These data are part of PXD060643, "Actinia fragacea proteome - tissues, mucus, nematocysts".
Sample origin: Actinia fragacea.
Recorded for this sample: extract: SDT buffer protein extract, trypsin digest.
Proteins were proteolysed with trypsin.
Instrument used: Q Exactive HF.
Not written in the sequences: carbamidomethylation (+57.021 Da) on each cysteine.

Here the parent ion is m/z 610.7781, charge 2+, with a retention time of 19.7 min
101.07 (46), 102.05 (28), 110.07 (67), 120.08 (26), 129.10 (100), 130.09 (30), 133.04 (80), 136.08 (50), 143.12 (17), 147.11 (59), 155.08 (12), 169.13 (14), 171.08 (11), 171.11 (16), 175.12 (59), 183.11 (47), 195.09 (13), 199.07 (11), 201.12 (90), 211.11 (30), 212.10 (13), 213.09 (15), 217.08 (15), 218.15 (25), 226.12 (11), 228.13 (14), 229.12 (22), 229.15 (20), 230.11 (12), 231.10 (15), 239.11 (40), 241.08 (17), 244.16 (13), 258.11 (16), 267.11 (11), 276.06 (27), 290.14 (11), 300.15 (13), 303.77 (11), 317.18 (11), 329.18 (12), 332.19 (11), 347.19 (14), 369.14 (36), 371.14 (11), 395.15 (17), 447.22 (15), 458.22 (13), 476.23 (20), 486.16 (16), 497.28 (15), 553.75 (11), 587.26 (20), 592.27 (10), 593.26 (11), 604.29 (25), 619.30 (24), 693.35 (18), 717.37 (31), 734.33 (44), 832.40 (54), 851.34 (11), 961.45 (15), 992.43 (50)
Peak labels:
ion	m/z
Q immonium	101.07
a1	102.05
y1-18	129.10
y1-17	130.09
C(cam) immonium	133.04
y1	147.11
a2	201.12
b2-18	211.11
y2	218.15
b2	229.12
y3-18	329.18
y3	347.19
b3-18	371.14
y4-18	458.22
y4	476.23
b4-18	486.16
y5-17	587.26
y5	604.29
y6	717.37
y7	832.40
y8	992.43
Candidates, best first:
#1 EVCDLQEEAK: very high
Mods: only the fixed ones
Explained intensity: 47%
Bond coverage: 8 of 9
Protein match: Uncharacterized protein LOC116307658 (LOC116307658, A0A6P8J2H8)
Position in protein: 104-113
Observed mass: 1219.542 Da
Order not fixed by the main ion series: E1-V2